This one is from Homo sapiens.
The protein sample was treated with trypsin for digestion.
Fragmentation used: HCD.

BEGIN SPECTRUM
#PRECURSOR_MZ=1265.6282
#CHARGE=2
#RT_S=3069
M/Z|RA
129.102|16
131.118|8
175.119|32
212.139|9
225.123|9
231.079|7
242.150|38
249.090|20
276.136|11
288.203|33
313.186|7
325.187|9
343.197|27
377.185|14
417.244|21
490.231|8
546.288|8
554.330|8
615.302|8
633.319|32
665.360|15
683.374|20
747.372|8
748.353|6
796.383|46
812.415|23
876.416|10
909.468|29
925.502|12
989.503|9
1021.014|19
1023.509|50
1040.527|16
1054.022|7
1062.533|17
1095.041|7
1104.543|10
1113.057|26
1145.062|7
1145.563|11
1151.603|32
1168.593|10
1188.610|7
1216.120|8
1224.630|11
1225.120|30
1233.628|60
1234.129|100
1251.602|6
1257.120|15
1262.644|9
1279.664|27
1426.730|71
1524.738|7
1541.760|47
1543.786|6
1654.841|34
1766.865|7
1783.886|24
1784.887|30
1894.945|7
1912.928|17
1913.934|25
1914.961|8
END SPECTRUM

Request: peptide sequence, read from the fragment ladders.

Neutral precursor mass: 2529.242 Da, from m/z 1265.6282 at charge 2+.

y series, read from the C-terminus, beginning at water plus a proton (19.018):
y1 175.119: +156.101 = R
y2 288.203: +113.084 = L/I
y3 417.244: +129.041 = E
y4 546.288: +129.044 = E
y5 633.319: +87.031 = S
y6 796.383: +163.064 = Y
y7 909.468: +113.085 = L/I
y8 1023.509: +114.041 = N
y9 1151.603: +128.094 = K
y10 1279.664: +128.061 = Q
y11 1426.730: +147.066 = F
y12 1541.760: +115.030 = D
y13 1654.841: +113.081 = L/I
y14 1783.886: +129.045 = E
y15 1912.928: +129.042 = E
Whole peptide (MH+) minus the last y ion: 617.32 = a gap (residues unknown)

b-ion ladder, read starting at the N-terminus, from a single proton (1.007):
b2 242.150: +241.143 = possibly L/I + Q (order not shown)
b3 343.197: +101.047 = T
b4 490.231: +147.034 = M(+15.99)
b6 747.372: +257.141 = possibly E + K, or R + T (order not shown)
b7 876.416: +129.044 = E
b8 989.503: +113.087 = L/I
b10 1251.602: +262.099 = possibly D + F, or M + M (order not shown)

Across the two ladders, b 490.231 to the complement of y 1912.928: 128.10 = K

Sequence with mass gaps: [gap 241.143]TM[Oxidation]KEELDFQKNLYSEELR. Read L as L or I.

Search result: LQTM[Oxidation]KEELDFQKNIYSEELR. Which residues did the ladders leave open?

Gap 241.143 -> LQ (241.143)
Calculated mass 2529.242 Da; observed 2529.242 Da.

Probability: 99%
Assignments: 175.119 y1, 288.203 y2, 417.244 y3, 546.288 y4, 633.319 y5, 796.383 y6, 909.468 y7, 1023.509 y8, 1151.603 y9, 1279.664 y10, 1426.730 y11, 1541.760 y12, 1654.841 y13, 1783.886 y14, 1912.928 y15, 1021.014 y16++, 1145.062 y18++, 242.150 b2, 343.197 b3, 490.231 b4, 747.372 b6, 876.416 b7, 989.503 b8, 1251.602 b10, 1262.644 y10-NH3, 1524.738 y12-NH3, 1766.865 y14-NH3, 1113.057 y18-CH4SO++, 225.123 b2-NH3, 325.187 b3-H2O, 554.330 b5-CH4SO, 683.374 b6-CH4SO, 812.415 b7-CH4SO, 925.502 b8-CH4SO, 1040.527 b9-CH4SO, 1233.628 parent-CH4SO++, 1257.120 parent-NH3++, 231.079 int(TM[Oxidation]-H2O), 249.090 int(TM[Oxidation]), 276.136 int(M[Oxidation]K), 377.185 int(TM[Oxidation]K), 1145.563 y18++ 13C, 1234.129 parent-CH4SO++ 13C, 1784.887 y14 13C, 1913.934 y15 13C